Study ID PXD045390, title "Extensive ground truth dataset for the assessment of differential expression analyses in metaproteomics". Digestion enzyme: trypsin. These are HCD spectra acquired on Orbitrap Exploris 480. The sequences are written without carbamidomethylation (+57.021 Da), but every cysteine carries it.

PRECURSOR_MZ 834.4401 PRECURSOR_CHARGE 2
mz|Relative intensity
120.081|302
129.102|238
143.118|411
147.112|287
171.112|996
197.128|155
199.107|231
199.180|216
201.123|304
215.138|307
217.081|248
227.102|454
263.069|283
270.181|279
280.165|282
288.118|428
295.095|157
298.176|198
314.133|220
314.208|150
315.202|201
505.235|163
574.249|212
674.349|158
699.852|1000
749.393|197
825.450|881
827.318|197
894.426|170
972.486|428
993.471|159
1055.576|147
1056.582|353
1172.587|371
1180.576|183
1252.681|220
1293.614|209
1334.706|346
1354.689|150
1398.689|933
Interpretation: AVVPESIM(+15.99)PSYAFLK [fairly high, 90%]
PTMs: oxidation on M8
Calculated mass: 1666.8640 Da
Backbone bonds with an ion: 5 of 14
Precursor neutral mass: 1666.866 Da
Order not fixed by the main ion series: A1-V2, P4-I7, P9-L14
Ion assignments:
ion	m/z
y(1)	147.112
y(7)	825.450
y(8)	972.486
y(12)	1398.689
y(12) 2+	699.852
y(13) 2+	749.393
b(2)	171.112
b(3)	270.181
y(1)-H2O	129.102
y(12)-CH4SO	1334.706
a(2)	143.118
internal VP	197.128
internal PE-CO	199.107
internal SI	201.123
internal ES	217.081
internal PE	227.102
internal PES	314.133
internal PESIM(+15.99)	574.249
imm(F)	120.081